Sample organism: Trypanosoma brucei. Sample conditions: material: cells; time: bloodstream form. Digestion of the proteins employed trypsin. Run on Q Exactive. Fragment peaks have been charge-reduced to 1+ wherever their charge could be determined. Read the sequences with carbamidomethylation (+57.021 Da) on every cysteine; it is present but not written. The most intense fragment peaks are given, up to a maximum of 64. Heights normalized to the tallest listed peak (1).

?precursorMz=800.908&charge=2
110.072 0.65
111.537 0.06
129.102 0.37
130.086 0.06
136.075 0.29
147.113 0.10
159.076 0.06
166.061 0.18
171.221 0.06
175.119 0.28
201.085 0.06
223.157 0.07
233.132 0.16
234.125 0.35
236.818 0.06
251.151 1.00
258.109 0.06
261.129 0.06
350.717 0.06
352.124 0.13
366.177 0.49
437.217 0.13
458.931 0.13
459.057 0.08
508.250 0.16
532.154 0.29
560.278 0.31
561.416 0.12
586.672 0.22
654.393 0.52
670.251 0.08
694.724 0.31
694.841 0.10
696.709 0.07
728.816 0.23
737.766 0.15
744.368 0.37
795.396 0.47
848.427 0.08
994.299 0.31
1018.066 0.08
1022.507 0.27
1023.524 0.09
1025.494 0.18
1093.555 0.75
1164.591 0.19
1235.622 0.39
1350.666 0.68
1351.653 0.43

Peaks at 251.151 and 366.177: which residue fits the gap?
The match is aspartate (D): gap 115.026, residue mass 115.027.

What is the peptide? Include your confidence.
LHDAAAQVYAESAVR (firm, 99%)

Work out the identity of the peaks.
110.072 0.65 [Imm-H]
111.537 0.06 [unknown]
129.102 0.37 [unknown]
130.086 0.06 [unknown]
136.075 0.29 [Imm-Y]
147.113 0.10 [unknown]
159.076 0.06 [internal SA]
166.061 0.18 [unknown]
171.221 0.06 [unknown]
175.119 0.28 [y(1)+]
201.085 0.06 [internal AE]
223.157 0.07 [a(2)+]
233.132 0.16 [unknown]
234.125 0.35 [unknown]
236.818 0.06 [unknown]
251.151 1.00 [b(2)+]
258.109 0.06 [internal DAA]
261.129 0.06 [unknown]
350.717 0.06 [unknown]
352.124 0.13 [unknown]
366.177 0.49 [b(3)+]
437.217 0.13 [b(4)+]
458.931 0.13 [unknown]
459.057 0.08 [unknown]
508.250 0.16 [b(5)+]
532.154 0.29 [unknown]
560.278 0.31 [unknown]
561.416 0.12 [unknown]
586.672 0.22 [unknown]
654.393 0.52 [unknown]
670.251 0.08 [unknown]
694.724 0.31 [unknown]
694.841 0.10 [unknown]
696.709 0.07 [unknown]
728.816 0.23 [unknown]
737.766 0.15 [unknown]
744.368 0.37 [y(14)++]
795.396 0.47 [y(7)+]
848.427 0.08 [unknown]
994.299 0.31 [unknown]
1018.066 0.08 [unknown]
1022.507 0.27 [y(9)+]
1023.524 0.09 [unknown]
1025.494 0.18 [unknown]
1093.555 0.75 [y(10)+]
1164.591 0.19 [y(11)+]
1235.622 0.39 [y(12)+]
1350.666 0.68 [y(13)+]
1351.653 0.43 [unknown]

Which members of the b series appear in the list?
b2, b3, b4 and b5.

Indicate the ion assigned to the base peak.
At m/z 251.151: b(2)+, corresponding to the first 2 residues (LH), charge 1+.

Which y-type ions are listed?
y1, y7, y9, y10, y11, y12, y13 and y14.